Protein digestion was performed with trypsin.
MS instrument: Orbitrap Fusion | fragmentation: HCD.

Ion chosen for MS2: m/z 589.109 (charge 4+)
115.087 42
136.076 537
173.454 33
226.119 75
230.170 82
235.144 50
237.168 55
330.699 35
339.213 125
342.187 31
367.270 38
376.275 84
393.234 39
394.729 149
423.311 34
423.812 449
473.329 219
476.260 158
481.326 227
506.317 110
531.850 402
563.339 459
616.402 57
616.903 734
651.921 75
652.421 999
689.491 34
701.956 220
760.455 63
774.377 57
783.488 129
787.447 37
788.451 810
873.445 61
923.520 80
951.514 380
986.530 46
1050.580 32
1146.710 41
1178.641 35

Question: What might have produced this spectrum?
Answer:
#1 [+229.1629]-YLGPQYVAGITN[+0.9840]LK[+229.1629]K[+229.1629]	almost certain

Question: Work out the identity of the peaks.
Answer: 376.275: y1 | 367.270: y2^2 | 423.812: y3^2 | 481.326: y4^2 | 531.850: y5^2 | 616.903: y7^2 | 652.421: y8^2 | 701.956: y9^2 | 783.488: y10^2 | 393.234: b1 | 506.317: b2 | 563.339: b3 | 788.451: b5 | 951.514: b6 | 1050.580: b7 | 1178.641: b9 | 760.455: a5 | 923.520: a6 | 226.119: int. PQ | 136.076: imm(Y) | 230.170: cleaved tag

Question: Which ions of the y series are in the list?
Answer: y1, y2, y3, y4, y5, y7, y8, y9 and y10.

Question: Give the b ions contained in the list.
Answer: b1, b2, b3, b5, b6, b7 and b9.